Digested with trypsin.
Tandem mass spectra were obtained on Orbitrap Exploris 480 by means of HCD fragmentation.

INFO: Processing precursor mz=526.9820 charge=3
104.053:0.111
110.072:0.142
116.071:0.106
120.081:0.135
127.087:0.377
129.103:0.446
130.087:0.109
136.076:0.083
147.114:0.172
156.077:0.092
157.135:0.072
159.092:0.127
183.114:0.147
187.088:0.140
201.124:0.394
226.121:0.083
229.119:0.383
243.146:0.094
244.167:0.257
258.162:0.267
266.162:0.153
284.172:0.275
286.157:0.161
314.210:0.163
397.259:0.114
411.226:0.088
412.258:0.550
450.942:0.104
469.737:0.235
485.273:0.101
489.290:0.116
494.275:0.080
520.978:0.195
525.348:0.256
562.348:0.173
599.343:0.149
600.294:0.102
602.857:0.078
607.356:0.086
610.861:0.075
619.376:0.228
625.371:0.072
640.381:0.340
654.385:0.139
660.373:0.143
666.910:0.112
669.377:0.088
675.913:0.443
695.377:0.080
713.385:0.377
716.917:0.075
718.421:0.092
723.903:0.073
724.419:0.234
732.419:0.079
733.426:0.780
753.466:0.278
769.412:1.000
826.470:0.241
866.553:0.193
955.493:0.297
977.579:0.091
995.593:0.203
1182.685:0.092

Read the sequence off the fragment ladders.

Neutral precursor mass: 1577.924 Da, from m/z 526.9820 at charge 3+.

The y ions, taken from the C-terminus, build up from water plus a proton (19.018):
y1 147.114: +128.096 = K
y2 284.172: +137.058 = H
y3 397.259: +113.087 = L/I
y4 525.348: +128.089 = K
y5 640.381: +115.033 = D
y6 753.466: +113.085 = L/I
y7 866.553: +113.087 = L/I
y8 995.593: +129.040 = E
Delta (MH+ - last y): 583.34 = a gap of unknown composition

From a start of one proton (1.007), the b ions read from the N-terminal end:
b2 229.119: +228.112 = maybe D + L/I, or E + V, or M + P; order not shown
b 713.385: +484.266 = a gap of unknown composition
b 826.470: +113.085 = L/I
b 1182.685: +356.215 = a gap of unknown composition
Difference between MH+ less water and the last b ion: 378.24 = a gap of unknown composition

From b 229.119, y 995.593 and the neutral mass: 355.23 = a gap of unknown composition

That gives [228.112][355.23]ELLDKLHK; these steps do not settle the rest. L is written for L/I.

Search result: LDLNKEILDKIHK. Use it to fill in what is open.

Gap 228.112 -> LD (228.111)
Gap 355.23 -> LNK (355.222)
Its calculated mass is 1577.914 Da, and the precursor gives 1577.924.

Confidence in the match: 99%
Fragment annotation:
immonium H	110.07
y1-H2O	129.10
y1-NH3	130.09
y1	147.11
a2	201.12
b2	229.12
int. NK	243.15
y2-H2O	266.16
y2	284.17
a3	314.21
y3	397.26
y11³⁺	450.94
int. LNKE	485.27
y8-H2O²⁺	489.29
int. DKIH	494.28
p-H2O³⁺	520.98
y4	525.35
y9²⁺	562.35
y10-NH3²⁺	610.86
y10²⁺	619.38
y5	640.38
y11-H2O²⁺	666.91
y11²⁺	675.91
b6-H2O	695.38
b6	713.39
b12²⁺	716.92
y12-H2O²⁺	724.42
y12²⁺	733.43
y6	753.47
b7	826.47
y7	866.55
y8-H2O	977.58
y8	995.59
b10	1182.69
Further peaks fit a co-eluting peptide: VWDEIPAPK (2+, m/z 527.79): y2 244.17, b2 286.16, y4 412.26, y6 654.39, y7 769.41, y8 955.49